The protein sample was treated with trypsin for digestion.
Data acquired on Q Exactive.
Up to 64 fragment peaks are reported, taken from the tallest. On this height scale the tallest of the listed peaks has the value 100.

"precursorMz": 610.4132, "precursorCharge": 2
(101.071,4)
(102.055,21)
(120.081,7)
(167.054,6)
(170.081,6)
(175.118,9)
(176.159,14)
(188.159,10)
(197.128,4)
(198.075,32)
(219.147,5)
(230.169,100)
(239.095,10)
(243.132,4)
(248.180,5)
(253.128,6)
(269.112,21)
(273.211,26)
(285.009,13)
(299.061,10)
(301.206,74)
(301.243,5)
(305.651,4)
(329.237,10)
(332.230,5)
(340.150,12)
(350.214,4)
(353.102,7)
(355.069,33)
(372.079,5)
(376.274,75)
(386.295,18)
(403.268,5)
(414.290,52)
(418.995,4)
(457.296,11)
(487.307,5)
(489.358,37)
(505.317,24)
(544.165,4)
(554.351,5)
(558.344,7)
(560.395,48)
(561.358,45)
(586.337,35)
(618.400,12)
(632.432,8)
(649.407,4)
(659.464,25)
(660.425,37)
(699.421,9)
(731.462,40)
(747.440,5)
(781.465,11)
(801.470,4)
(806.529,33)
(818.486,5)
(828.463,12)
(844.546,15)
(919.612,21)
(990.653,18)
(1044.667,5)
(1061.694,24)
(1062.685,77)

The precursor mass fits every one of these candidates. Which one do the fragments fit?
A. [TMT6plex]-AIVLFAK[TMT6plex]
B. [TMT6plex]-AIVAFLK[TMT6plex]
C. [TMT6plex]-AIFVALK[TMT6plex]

Chosen: C ([TMT6plex]-AIFVALK[TMT6plex]). Matches (b and y ions) = 6 for A, 8 for B and 12 for C.

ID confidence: 99%
Fragment ions:
* 376.27 = y1
* 489.36 = y2
* 560.40 = y3
* 659.46 = y4
* 806.53 = y5
* 919.61 = y6
* 301.21 = b1
* 414.29 = b2
* 561.36 = b3
* 660.43 = b4
* 731.46 = b5
* 844.55 = b6
* 273.21 = a1
* 386.30 = a2
* 632.43 = a4
* 120.08 = immonium F
* 230.17 = whole tag